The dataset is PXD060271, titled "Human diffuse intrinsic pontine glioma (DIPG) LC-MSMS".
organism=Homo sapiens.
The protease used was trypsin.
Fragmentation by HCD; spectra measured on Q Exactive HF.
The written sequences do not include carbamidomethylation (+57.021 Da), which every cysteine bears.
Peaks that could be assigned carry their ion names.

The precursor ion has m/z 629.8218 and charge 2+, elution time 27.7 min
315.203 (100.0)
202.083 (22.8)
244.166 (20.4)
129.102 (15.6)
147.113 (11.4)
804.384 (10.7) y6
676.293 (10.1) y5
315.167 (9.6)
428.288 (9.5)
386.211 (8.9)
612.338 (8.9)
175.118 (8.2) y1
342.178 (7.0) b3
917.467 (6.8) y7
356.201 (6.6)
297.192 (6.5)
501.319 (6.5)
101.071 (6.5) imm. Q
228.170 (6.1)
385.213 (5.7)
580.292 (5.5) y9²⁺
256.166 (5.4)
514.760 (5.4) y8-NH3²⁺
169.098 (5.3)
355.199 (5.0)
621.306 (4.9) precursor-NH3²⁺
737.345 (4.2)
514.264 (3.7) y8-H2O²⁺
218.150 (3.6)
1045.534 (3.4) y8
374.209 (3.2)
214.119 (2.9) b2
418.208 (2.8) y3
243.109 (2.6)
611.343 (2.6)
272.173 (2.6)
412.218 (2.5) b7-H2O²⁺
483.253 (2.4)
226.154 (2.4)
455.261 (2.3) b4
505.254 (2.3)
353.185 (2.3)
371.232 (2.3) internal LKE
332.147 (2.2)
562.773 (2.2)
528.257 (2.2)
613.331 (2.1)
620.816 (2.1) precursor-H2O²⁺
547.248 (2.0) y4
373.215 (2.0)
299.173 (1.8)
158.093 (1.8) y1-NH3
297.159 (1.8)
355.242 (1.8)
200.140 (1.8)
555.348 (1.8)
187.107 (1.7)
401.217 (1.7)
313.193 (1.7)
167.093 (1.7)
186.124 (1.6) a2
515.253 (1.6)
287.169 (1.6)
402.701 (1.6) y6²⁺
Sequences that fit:
* VNQLKEENER [99%]
Modifications: none
Monoisotopic mass: 1257.6313 Da
Precursor error: -1.8 ppm
Matched intensity: 23%
Protein's organism: Homo sapiens
Precursor neutral mass: 1257.629 Da
Order not fixed by the main ion series: N8-E9